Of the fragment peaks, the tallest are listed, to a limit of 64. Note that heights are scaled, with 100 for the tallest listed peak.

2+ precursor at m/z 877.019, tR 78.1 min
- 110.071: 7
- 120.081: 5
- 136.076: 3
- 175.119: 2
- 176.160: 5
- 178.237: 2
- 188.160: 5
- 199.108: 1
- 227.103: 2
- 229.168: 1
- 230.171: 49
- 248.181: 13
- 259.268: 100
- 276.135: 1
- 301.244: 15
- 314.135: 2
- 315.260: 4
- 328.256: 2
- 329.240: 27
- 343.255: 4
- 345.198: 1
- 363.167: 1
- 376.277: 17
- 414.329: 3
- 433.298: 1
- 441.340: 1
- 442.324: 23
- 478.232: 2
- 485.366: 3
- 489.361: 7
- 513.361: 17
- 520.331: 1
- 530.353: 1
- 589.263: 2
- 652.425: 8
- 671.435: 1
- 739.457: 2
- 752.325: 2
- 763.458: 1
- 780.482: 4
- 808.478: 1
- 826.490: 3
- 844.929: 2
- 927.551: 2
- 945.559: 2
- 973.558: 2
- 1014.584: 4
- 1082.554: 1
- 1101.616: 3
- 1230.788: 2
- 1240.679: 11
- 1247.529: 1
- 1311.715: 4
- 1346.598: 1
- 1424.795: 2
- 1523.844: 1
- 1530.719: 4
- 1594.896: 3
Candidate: [+229.1629]-VIAPESFQYLK[+229.1629] [99%]
PTMs: a TMT 6/10/11-plex tag on the N-terminus and a TMT 6/10/11-plex tag on K11; Calculated monoisotopic mass: 1752.0228 Da; Bond coverage: 9 of 10; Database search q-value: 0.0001; Stretches of unproven order: P4-E5
Annotated peaks:
- whole tag, 230.17
- b1, 329.24
- b2, 442.32
- b3, 513.36
- y1, 376.28
- a1, 301.24
- y8, 1240.68
- y3, 652.43
- y2, 489.36
- immonium F, 120.08
- y6, 1014.58
- y9, 1311.72
- y4, 780.48
- a2, 414.33
- b6, 826.49
- immonium Y, 136.08
- b8, 1101.62
- a3, 485.37
- b5, 739.46
- y5, 927.55
- int(PE), 227.10
- int(PES), 314.14
- int(PESFQ), 589.26
- a7, 945.56
- y10, 1424.80
- int(PESFQY), 752.33
- b7, 973.56
- y4-NH3, 763.46
- int(FQ), 276.14
- b6-H2O, 808.48
- int(PE-CO), 199.11
- int(SFQ), 363.17

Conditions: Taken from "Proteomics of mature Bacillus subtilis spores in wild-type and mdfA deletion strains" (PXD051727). Sample source (organism): Bacillus subtilis PY79. The sample: strain: PY79; material: mature spores; extract: high pH reversed-phase peptide fraction; fraction: 6. Digestion protease: trypsin. MS used: Orbitrap Fusion.